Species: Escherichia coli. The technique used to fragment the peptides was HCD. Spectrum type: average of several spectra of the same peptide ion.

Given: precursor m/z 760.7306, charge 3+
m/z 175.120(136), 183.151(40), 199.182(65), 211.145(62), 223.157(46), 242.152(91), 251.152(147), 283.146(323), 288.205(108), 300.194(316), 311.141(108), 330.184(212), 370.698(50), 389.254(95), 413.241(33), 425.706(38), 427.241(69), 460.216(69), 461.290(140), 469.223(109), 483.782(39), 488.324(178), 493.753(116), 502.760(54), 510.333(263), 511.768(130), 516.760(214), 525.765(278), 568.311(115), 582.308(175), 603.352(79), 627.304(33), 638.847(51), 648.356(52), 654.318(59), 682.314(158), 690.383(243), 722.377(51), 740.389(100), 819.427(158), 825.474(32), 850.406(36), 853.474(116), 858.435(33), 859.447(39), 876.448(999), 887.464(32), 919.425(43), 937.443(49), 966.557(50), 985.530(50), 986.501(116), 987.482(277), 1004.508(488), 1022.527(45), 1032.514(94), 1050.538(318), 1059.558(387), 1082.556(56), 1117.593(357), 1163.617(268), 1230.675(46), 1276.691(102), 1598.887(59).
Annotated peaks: 175.12 y1 +R, 288.21 y2 +L, 389.25 y3 +T, 488.32 y4 +V, 603.35 y5 +D, 690.38 y6 +S, 819.43 y7 +E, 876.45 y8 +G, 1004.51 y9 +Q, 502.76 y9 2+, 1117.59 y10 +L, 1230.68 y11 +I, 1598.89 y15, 985.53 y18 2+ +PHH, 311.14 b2 +YF, 682.31 b5 +PHH, 850.41 b7 +PA, 425.71 b7 2+, 937.44 b8 +S, 469.22 b8 2+, 525.77 b9 2+ +L, 1163.62 b10 +I, 582.31 b10 2+, 1276.69 b11 +L, 638.85 b11 2+, 858.44 y8-H2O, 986.50 y9-H2O, 987.48 y9-NH3, 493.75 y9-H2O 2+, 919.43 b8-H2O, 460.22 b8-H2O 2+, 1032.51 b9-H2O, 516.76 b9-H2O 2+, 283.15 a2, 654.32 a5, 242.15 internal-LQ, 627.30 internal-PHHPAS
Best candidate: YFPHHPASLILQGESDVTLR
Chance of being right: 99%
Could also be: n/a
Formula: C104H158N28O30 | Intensity explained: 66% | Bond coverage: 15 of 19 | Residues whose order the peaks leave open: Y1-F2, P3-H5, P6-A7